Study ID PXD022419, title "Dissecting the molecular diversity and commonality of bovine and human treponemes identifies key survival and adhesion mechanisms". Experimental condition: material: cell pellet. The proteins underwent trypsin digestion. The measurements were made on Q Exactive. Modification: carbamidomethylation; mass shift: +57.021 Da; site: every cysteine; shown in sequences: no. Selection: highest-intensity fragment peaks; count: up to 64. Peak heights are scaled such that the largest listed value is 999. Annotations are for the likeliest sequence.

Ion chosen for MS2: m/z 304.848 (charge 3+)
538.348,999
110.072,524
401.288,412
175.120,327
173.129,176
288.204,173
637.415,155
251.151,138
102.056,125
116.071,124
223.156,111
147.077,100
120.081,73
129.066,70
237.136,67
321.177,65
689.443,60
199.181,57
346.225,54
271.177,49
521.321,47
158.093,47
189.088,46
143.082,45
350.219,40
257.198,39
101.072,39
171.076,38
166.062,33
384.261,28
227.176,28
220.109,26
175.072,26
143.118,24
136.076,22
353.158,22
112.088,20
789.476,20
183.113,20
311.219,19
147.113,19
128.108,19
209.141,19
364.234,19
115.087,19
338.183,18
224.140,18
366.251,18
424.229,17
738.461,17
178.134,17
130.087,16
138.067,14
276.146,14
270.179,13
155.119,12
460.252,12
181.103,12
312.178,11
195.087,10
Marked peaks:
175.120  y1 +R
288.204  y2 +I
401.288  y3 +L
538.348  y4 +H
637.415  y5 +V
738.461  y6 +T
175.072  b2 +SS
158.093  y1-NH3
271.177  y2-NH3
384.261  y3-NH3
521.321  y4-NH3
147.077  a2
171.076  internal-ST-H2O
189.088  internal-ST
199.181  internal-LI-CO
209.141  internal-VH-CO
223.156  internal-HL-CO
227.176  internal-LI
237.136  internal-VH
251.151  internal-HL
338.183  internal-TVH
350.219  internal-VHL
364.234  internal-HLI
110.072  imm(H)
112.088  imm(R-NH3)
Match: SSTVHLIR (confidence 99%)
Modifications: none
Molecular formula: C39H69N13O12
Explained intensity: 73%
Source protein: Translation initiation factor IF-2 (infB, A0AA87TFZ0)
Residues: 819-826
Observed mass: 911.522 Da
Stretches of unproven order: none